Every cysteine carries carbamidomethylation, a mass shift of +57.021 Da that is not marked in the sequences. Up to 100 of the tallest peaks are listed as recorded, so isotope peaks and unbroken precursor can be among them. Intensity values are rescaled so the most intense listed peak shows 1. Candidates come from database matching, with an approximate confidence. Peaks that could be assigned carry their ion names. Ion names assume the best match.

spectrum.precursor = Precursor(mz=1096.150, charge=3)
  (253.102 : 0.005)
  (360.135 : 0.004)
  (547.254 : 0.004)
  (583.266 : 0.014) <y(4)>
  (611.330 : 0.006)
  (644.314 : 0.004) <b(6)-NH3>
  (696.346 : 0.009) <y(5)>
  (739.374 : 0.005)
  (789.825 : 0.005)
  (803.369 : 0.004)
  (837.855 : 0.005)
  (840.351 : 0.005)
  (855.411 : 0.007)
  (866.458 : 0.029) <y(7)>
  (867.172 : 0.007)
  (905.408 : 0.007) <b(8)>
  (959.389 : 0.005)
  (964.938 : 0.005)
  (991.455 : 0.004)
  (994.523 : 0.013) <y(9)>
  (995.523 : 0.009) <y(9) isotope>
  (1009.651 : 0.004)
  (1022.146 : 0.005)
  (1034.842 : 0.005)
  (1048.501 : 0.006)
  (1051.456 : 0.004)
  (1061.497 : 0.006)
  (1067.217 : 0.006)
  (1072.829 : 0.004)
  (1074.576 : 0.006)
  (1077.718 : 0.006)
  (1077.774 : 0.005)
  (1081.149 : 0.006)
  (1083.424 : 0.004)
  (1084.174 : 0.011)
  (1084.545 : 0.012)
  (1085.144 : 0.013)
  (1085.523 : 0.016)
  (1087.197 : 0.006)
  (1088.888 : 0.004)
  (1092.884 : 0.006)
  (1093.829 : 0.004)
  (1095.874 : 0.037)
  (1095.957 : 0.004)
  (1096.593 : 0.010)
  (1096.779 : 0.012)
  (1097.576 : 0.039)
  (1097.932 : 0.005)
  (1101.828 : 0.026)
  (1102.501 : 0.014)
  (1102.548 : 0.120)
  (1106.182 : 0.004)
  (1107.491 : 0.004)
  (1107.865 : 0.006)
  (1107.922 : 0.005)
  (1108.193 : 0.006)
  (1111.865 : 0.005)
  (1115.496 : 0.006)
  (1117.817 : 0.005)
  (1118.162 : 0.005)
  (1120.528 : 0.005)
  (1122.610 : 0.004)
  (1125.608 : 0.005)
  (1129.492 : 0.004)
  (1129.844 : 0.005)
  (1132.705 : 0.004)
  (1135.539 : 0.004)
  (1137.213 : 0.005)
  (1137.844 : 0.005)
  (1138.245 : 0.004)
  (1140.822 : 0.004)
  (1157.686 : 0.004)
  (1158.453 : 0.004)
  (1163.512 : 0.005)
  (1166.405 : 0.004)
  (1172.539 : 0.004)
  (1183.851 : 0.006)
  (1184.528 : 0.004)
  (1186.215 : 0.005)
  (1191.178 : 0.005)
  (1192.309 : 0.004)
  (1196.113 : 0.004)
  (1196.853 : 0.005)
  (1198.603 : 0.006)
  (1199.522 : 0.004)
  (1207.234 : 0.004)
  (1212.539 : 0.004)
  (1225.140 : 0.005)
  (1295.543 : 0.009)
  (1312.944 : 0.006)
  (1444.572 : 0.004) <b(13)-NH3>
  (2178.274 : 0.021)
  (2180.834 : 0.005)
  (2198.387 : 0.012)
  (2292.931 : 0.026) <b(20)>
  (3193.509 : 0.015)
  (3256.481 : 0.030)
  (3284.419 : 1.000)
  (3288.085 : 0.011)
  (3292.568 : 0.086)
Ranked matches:
#1 QGYQLAEDGHTCTDIDECAQGAGILCTFR (60%)
Precursor neutral mass: 3285.428 Da

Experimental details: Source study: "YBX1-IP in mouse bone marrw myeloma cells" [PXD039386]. Sample: Mus musculus. The sample: material: bone marrow myeloma cells; treatment: immunoprecipitation with anti-YBX1 antibody; extract: YBX1 immunoprecipitate, in-gel trypsin digest. Protease for the digest: trypsin. Note that the data were acquired on Q Exactive HF with CID fragmentation.